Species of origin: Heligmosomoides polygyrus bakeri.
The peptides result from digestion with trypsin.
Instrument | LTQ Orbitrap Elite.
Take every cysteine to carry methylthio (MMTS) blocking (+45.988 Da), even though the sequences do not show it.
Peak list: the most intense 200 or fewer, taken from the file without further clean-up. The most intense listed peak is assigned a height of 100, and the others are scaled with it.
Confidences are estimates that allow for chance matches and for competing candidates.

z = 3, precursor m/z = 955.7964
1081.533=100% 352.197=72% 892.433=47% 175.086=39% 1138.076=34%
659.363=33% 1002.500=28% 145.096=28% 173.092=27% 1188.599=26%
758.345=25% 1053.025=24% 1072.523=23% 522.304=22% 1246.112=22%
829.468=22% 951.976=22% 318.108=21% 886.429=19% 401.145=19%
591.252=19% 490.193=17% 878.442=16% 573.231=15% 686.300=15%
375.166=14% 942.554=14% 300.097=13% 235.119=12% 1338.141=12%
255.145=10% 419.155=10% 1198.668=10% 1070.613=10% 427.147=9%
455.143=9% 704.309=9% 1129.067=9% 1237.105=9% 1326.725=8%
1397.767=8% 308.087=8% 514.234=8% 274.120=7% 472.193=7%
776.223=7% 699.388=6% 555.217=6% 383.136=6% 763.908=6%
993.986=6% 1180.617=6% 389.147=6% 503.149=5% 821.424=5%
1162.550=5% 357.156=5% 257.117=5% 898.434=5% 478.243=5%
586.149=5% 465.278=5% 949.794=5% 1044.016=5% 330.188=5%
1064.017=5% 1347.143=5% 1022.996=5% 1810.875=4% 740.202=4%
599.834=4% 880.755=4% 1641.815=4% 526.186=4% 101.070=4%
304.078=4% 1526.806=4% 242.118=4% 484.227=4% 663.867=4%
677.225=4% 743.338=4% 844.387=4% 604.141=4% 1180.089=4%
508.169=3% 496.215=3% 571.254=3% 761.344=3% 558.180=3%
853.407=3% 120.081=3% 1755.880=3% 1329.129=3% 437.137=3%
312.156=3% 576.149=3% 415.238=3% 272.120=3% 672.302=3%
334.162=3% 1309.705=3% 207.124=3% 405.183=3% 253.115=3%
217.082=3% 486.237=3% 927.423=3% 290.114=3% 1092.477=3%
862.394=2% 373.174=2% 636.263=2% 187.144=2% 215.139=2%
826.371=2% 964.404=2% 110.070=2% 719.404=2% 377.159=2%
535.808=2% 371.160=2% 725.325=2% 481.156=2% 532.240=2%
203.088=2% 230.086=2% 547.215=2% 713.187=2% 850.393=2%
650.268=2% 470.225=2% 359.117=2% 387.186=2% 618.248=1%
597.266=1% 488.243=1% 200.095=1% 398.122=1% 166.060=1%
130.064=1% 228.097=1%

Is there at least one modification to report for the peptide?
Modified: yes (oxidation on W3).

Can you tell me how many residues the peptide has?
It has 26 residues.

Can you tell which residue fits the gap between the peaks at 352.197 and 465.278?
Here the gap is 113.081, a match for leucine or isoleucine (L/I) with its residue mass of 113.084.

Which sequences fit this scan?
TAW(+15.99)DTLGTTFNDEAQQQLAVHGLPHV (probable, 90%)

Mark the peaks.
* 255.145 = y2
* 352.197 = y3
* 465.278 = y4
* 522.304 = y5
* 659.363 = y6
* 330.188 = y6++
* 829.468 = y8
* 415.238 = y8++
* 942.554 = y9
* 1070.613 = y10
* 535.808 = y10++
* 1198.668 = y11
* 599.834 = y11++
* 1326.725 = y12
* 663.867 = y12++
* 1397.767 = y13
* 699.388 = y13++
* 1526.806 = y14
* 763.908 = y14++
* 821.424 = y15++
* 1755.880 = y16
* 878.442 = y16++
* 951.976 = y17++
* 1002.500 = y18++
* 1053.025 = y19++
* 1081.533 = y20++
* 1138.076 = y21++
* 1188.599 = y22++
* 1246.112 = y23++
* 1347.143 = y24++
* 898.434 = y24+++
* 173.092 = b2
* 375.166 = b3
* 490.193 = b4
* 761.344 = b7
* 862.394 = b8
* 1309.705 = y12-NH3
* 993.986 = y18-NH3++
* 1044.016 = y19-H2O++
* 1072.523 = y20-H2O++
* 1129.067 = y21-H2O++
* 1180.089 = y22-NH3++
* 1237.105 = y23-H2O++
* 1338.141 = y24-H2O++
* 357.156 = b3-H2O
* 573.231 = b5-H2O
* 743.338 = b7-H2O
* 844.387 = b8-H2O
* 145.096 = a2
* 949.794 = prec-H2O+++
* 187.144 = int. TL-CO
* 207.124 = int. PH-CO
* 215.139 = int. TL
* 217.082 = int. DT
* 235.119 = int. PH
* 274.120 = int. AW(+15.99)
* 290.114 = int. W(+15.99)D-CO
* 318.108 = int. W(+15.99)D
* 359.117 = int. NDE
* 387.186 = int. DTLG
* 389.147 = int. AW(+15.99)D
* 401.145 = int. W(+15.99)DT-H2O
* 419.155 = int. W(+15.99)DT
* 532.240 = int. W(+15.99)DTL
* 101.070 = Imm-Q
* 110.070 = Imm-H
* 120.081 = Imm-F